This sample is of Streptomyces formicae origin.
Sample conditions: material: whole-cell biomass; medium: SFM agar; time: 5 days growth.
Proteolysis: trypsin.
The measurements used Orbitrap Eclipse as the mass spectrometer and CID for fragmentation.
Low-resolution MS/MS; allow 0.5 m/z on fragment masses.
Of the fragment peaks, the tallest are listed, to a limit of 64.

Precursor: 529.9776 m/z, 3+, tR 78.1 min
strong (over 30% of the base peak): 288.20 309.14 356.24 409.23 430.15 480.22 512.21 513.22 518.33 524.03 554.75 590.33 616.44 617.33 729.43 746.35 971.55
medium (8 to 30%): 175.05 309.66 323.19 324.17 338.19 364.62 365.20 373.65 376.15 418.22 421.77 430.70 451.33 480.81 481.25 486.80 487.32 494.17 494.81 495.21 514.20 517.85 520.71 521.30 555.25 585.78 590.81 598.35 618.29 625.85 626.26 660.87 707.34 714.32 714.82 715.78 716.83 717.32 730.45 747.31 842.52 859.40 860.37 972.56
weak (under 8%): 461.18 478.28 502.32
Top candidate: [TMTpro]-LPTLLEHAAYR (99%)
Mods: a TMTpro tag on the N-terminus
Monoisotopic mass: 1586.9105 Da
Bonds covered: 9 of 10
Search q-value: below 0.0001
Organism: Streptomyces formicae
Residues whose order the peaks leave open: P2-T3
Annotation: y1 (175.05), y5++ (309.14), y2 (338.19), y6++ (373.65), y3 (409.23), b1 (418.22), y7++ (430.15), y4 (480.22), y8++ or b6++ (486.80), parent-H2O+++ (524.03), b7++ (554.75), y10++ (585.78), b8++ (590.33), b3-H2O (598.35), b3 (616.44), y5 (617.33), y5 M+1 (618.29), b9++ (625.85), b10++ (707.34), b4 (729.43), b4 M+1 (730.45), y6 (746.35), y6 M+1 (747.31), b5 (842.52), y7 (859.40), y7 M+1 (860.37), b6 (971.55)